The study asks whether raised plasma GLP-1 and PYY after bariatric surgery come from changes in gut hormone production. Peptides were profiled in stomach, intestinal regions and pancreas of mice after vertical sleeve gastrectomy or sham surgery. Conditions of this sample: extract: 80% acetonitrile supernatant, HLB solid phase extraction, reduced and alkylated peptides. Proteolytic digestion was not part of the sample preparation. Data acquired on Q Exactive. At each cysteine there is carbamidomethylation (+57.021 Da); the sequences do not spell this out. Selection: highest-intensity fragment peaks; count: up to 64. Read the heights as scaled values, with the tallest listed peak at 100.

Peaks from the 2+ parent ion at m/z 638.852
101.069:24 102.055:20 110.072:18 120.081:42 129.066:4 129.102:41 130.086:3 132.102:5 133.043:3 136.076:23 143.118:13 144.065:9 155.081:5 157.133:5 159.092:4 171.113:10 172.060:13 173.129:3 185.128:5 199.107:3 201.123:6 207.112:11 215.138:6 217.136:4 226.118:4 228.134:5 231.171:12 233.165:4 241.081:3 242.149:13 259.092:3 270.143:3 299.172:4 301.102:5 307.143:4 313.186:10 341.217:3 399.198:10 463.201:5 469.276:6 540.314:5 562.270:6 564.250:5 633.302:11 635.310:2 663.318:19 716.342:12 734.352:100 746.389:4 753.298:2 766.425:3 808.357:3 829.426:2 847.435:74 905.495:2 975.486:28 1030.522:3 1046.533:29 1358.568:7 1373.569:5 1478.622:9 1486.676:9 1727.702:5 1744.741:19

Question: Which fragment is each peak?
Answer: 132.102 [y1+ +L]; 231.171 [y2+ +V]; 199.107 [b2+ +TP]; 270.143 [b3+ +A]; 564.250 [b5+ +MY]; 663.318 [b6+ +V]; 734.352 [b7+ +A]; 847.435 [b8+ +I]; 975.486 [b9+ +Q]; 1046.533 [b10+ +A]; 716.342 [b7-H2O+]; 829.426 [b8-H2O+]; 171.113 [a2+]; 242.149 [a3+]; 157.133 [int. AI-CO]; 185.128 [int. AI]; 299.172 [int. QAV]; 313.186 [int. AIQ]; 463.201 [int. PAMY]; 562.270 [int. PAMYV]; 633.302 [int. PAMYVA]; 136.076 [immonium Y]

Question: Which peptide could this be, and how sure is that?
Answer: TPAMYVAIQAVL (prob. 99%)

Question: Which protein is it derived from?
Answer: Actin, cytoplasmic 2 (Actg1, P63260), residues 129 to 140; it is shared, with other genes numbering 2.

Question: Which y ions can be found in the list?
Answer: y1 and y2.

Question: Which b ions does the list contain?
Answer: b2, b3, b5, b6, b7, b8, b9 and b10.